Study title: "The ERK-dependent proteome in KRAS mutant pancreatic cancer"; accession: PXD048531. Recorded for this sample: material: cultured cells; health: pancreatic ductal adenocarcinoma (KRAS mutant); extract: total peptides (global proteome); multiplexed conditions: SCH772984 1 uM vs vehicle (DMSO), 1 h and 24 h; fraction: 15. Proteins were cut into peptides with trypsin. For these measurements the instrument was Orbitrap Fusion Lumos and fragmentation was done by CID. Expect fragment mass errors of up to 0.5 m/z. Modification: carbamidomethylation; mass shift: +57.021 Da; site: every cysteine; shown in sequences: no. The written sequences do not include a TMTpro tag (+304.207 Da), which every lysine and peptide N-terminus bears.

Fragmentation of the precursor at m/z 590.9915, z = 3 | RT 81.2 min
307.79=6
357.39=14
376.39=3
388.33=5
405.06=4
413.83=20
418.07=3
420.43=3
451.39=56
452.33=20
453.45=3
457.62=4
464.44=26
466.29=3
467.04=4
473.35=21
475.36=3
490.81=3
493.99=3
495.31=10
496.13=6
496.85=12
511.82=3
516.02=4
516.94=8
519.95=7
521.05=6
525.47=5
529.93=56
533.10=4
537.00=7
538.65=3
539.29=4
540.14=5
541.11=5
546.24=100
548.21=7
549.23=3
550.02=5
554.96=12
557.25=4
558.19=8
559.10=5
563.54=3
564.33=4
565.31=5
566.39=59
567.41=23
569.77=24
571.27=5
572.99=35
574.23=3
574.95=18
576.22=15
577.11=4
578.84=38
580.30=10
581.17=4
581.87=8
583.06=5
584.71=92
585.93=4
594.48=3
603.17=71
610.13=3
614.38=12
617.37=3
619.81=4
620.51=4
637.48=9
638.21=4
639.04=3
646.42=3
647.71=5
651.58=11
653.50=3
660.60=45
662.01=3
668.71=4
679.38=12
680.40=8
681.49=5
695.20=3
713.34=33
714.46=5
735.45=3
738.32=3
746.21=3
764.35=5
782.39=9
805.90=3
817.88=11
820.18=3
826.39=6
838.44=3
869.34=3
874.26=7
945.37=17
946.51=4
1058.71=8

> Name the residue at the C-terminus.
That is lysine (K).

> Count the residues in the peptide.
The peptide is 10 residues long.

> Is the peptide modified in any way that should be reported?
Yes, the peptide is modified: oxidation on M8.

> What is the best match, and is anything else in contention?
FSAATYLM[+15.9949]DK
Probability: 99%

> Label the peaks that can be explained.
451.39  y1 +K
566.39  y2 +D
713.34  y3 +M[+15.9949]
357.39  y3^2
413.83  y4^2 +L
495.31  y5^2 +Y
546.24  y6^2 +T
660.60  y9^2 +SAA
539.29  b2 +FS
782.39  b5 +AAT
473.35  b6^2 +Y
1058.71  b7 +L
529.93  b7^2
603.17  b8^2 +M[+15.9949]
464.44  b6-H2O^2
567.41  y2 iso1
714.46  y3 iso1

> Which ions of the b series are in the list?
b2, b5, b6, b7 and b8.

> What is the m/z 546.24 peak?
m/z 546.24 is labelled y6^2, which refers to the last 6 residues (TYLMDK), charge 2+.

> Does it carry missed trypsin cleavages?
None present.

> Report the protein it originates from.
Rab3 GTPase-activating protein non-catalytic subunit (RAB3GAP2, Q9H2M9), residues 1066 to 1075.